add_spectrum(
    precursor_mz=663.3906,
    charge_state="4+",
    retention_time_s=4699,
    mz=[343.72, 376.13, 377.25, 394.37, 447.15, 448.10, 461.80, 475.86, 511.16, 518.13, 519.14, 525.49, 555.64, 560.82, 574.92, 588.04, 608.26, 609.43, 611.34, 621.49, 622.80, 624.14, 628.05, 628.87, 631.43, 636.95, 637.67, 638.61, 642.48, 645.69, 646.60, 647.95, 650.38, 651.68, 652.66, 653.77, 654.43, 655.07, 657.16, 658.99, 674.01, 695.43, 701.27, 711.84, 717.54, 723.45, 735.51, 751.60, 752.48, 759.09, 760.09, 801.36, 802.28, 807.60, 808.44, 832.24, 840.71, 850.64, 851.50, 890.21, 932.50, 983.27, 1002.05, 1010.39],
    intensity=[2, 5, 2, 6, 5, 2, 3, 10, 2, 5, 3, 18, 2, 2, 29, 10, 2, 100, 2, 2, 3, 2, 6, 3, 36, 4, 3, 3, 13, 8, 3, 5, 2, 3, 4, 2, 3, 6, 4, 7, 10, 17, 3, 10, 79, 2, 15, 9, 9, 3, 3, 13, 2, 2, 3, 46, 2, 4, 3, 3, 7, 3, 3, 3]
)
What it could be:
  (tmt)-K(tmt)VTYVVIGDGRDEEIAAK(tmt) 0.99
Mods: a TMT 6/10/11-plex tag on the N-terminus, a TMT 6/10/11-plex tag on K1 and a TMT 6/10/11-plex tag on K18; Elemental formula: C110[13C]12H203N26[15N]3O35; Matched intensity: 64%; Bond coverage: 10 of 17; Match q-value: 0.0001; Taxon: Mus musculus; Order not fixed by the main ion series: K1-Y4, G8-D9, G10-D12
Matched peaks: y9 2+ at 609.43, b9 2+ at 717.54, y4 at 631.43, b6 2+ at 574.92, b5 2+ at 525.49, y11 2+ at 695.43, b16 3+ at 735.51, y13 2+ at 801.36, b15 3+ at 711.84, b4 2+ at 475.86, b12 3+ at 588.04, b14 3+ at 674.01, y12 2+ at 751.60, y2 at 447.15, y1 at 376.13, y3 at 518.13, b14 2+ at 1010.39, y2 isotope at 448.10

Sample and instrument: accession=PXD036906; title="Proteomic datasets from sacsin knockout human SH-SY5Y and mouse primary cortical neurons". Material from Mus musculus was analysed. The protease used was trypsin. How were the ions fragmented? By CID. MS2 resolution: low (0.5 m/z tolerance).